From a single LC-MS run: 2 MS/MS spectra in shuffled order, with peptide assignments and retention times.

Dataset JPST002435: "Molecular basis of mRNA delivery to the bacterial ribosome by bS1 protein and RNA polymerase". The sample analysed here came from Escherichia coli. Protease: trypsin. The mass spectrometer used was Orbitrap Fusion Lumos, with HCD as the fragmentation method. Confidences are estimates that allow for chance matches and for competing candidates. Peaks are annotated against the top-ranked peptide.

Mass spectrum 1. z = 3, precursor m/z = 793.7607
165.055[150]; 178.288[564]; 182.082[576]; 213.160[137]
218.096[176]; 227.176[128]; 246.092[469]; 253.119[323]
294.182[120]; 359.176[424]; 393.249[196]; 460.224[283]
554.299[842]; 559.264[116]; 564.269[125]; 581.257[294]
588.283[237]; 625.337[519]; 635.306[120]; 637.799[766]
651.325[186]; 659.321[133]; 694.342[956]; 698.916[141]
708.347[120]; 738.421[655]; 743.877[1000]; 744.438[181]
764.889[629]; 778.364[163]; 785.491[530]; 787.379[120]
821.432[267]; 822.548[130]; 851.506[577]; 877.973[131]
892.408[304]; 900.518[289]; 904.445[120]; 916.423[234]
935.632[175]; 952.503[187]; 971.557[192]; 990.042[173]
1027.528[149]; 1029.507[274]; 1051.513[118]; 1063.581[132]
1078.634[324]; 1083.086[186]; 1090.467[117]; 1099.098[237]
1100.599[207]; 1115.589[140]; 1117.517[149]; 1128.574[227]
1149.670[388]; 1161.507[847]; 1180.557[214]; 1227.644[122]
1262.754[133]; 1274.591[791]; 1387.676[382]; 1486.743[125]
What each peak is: y2 = 294.182, y4 = 554.299, y5 = 625.337, y6 = 738.421, y7 = 851.506, y9 = 1078.634, y10 = 1149.670, y11 = 1262.754, y13²⁺ = 744.438, y17²⁺ = 990.042, b5 = 564.269, b6 = 635.306, b7 = 778.364, b8 = 892.408, b10 = 1117.517
Putative IDs: {"ITDAYAE[Methyl]NPQIANLLLAPYFK": "90%"}
Retention time: 94.1 min

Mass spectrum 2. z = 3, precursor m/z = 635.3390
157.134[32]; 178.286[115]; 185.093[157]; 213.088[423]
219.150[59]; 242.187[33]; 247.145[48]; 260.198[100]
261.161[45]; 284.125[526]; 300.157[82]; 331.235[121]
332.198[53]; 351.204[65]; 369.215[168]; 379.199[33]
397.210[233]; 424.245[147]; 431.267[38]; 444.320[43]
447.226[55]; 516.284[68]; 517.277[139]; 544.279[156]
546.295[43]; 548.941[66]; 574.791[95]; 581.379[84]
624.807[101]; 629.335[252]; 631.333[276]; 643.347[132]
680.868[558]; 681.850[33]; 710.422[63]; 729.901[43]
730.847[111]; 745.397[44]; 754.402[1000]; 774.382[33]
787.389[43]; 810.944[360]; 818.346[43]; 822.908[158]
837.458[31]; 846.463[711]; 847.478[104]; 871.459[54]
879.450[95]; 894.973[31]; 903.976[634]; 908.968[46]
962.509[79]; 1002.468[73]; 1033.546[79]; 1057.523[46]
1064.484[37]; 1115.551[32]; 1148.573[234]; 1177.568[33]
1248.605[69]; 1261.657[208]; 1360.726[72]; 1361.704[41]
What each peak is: y2 = 260.198, y3 = 331.235, y4 = 444.320, y5 = 581.379, y6 = 710.422, y7 = 847.478, y7²⁺ = 424.245, y8 = 962.509, y9 = 1033.546, y9²⁺ = 517.277, y10 = 1148.573, y10²⁺ = 574.791, y11 = 1261.657, y11²⁺ = 631.333, y12 = 1360.726, y12²⁺ = 680.868, y13²⁺ = 754.402, y14²⁺ = 810.944, y15²⁺ = 846.463, y16²⁺ = 903.976, b2 = 213.088, b3 = 284.125, b4 = 397.210, b5 = 544.279, b6 = 643.347, b8 = 871.459, b10 = 1057.523, b13²⁺ = 730.847, b14²⁺ = 787.389, b15²⁺ = 822.908, b16²⁺ = 879.450, y2-H2O = 242.187, y13-H2O²⁺ = 745.397, y15-H2O²⁺ = 837.458, y16-H2O²⁺ = 894.973, b4-H2O = 379.199, a2 = 185.093, a4 = 369.215, a5 = 516.284, prec-H2O³⁺ = 629.335, int. FV-CO = 219.150, int. FV = 247.145, int. LF = 261.161, int. DAL = 300.157, int. ALF = 332.198, int. ALFV = 431.267, int. DALF = 447.226
Putative IDs: {"PDALFVIDADHEHIAIK": "99%"}
Retention time: 73.3 min